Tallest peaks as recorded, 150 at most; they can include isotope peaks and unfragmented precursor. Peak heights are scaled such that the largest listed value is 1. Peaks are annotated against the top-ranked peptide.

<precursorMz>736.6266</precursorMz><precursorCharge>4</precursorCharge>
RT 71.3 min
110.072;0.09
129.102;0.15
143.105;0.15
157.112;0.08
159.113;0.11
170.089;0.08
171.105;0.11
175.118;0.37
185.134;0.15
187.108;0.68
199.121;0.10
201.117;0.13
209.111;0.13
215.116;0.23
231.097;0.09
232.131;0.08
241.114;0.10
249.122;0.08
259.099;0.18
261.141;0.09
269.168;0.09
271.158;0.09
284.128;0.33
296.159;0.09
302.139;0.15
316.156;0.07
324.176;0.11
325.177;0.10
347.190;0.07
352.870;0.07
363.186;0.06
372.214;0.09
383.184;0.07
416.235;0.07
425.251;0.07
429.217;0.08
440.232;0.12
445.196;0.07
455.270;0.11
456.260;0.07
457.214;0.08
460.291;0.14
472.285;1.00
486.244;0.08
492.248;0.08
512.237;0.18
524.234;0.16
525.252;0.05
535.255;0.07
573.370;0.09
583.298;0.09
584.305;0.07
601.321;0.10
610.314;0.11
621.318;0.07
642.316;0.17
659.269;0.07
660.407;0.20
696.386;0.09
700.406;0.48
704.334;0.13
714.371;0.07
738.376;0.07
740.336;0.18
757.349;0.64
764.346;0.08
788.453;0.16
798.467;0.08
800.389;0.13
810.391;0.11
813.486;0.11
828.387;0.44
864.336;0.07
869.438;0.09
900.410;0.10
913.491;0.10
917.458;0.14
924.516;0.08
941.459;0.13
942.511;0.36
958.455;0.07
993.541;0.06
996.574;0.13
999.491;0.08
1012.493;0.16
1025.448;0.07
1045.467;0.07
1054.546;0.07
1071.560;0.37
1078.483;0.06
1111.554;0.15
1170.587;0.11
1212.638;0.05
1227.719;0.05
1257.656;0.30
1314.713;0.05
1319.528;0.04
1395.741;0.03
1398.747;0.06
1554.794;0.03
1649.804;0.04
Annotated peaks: 175.12 is y1 +R, 460.29 is y4 +LAT, 573.37 is y5 +L, 660.41 is y6 +S, 788.45 is y7 +Q, 996.57 is y9 +AH, 642.32 is b5, 757.35 is b6 +D, 828.39 is b7 +A, 941.46 is b8 +L, 1012.49 is b9 +A, 1111.55 is b10 +V, 1212.64 is b11 +T, 249.12 is b4-NH3^2+, 800.39 is a7, 110.07 is imm. H
Call: DLREQDALAVTDTTFRDAHQSLLATR
Probability: 99%
Not ruled out: none in contention
Formula: C124H203N39O44
Calculated mass: 2942.4846 Da
Precursor error: -2.5 ppm
Share of listed intensity explained: 23%
Observed mass: 2942.477 Da
Residues whose order the peaks leave open: D1-Q5, D12-D17, A18-H19, L23-T25

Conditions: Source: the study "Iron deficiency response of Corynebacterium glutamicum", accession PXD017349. The specimen is from Corynebacterium glutamicum ATCC 13032. Sample details: strain: ATCC 13032; genotype: wild type; material: cells; medium: glucose minimal medium; time: late exponential phase; treatment: regular iron; dose: 36 µM iron. Digestion of the proteins employed trypsin. Instrument for these spectra: TripleTOF 6600.